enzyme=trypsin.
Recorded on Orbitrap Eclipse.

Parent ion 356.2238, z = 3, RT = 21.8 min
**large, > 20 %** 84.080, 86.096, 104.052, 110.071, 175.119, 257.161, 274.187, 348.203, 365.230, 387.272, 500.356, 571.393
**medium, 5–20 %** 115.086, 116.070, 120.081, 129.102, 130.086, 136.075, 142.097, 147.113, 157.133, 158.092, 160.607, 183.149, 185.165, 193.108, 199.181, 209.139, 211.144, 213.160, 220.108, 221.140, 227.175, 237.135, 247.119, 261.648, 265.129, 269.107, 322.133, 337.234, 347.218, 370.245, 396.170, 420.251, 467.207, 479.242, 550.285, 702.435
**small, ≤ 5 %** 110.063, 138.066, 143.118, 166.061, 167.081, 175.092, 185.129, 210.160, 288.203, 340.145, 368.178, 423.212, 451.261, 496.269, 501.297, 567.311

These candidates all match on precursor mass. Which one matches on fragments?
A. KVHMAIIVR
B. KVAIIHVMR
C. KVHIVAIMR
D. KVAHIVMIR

Pick A, KVHMAIIVR. b and y ions that find a matching peak: 10 for A, 2 for B, 4 for C and 3 for D.

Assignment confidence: 99%
Peak labels:
* 175.119 = y1
* 274.187 = y2
* 387.272 = y3
* 500.356 = y4
* 571.393 = y5
* 702.435 = y6
* 420.251 = y7++
* 365.230 = b3
* 496.269 = b4
* 567.311 = b5
* 158.092 = y1-NH3
* 257.161 = y2-NH3
* 370.245 = y3-NH3
* 210.160 = b2-H2O
* 211.144 = b2-NH3
* 347.218 = b3-H2O
* 348.203 = b3-NH3
* 479.242 = b4-NH3
* 550.285 = b5-NH3
* 337.234 = a3
* 157.133 = int(AI-CO)
* 185.129 = int(AI)
* 185.165 = int(IV-CO)
* 199.181 = int(II-CO)
* 209.139 = int(VH-CO)
* 213.160 = int(IV)
* 227.175 = int(II)
* 237.135 = int(VH)
* 269.107 = int(HM)
* 340.145 = int(HMA)
* 368.178 = int(VHM)
* 84.080 = immonium K-NH3
* 86.096 = immonium L/I
* 104.052 = immonium M
* 110.071 = immonium H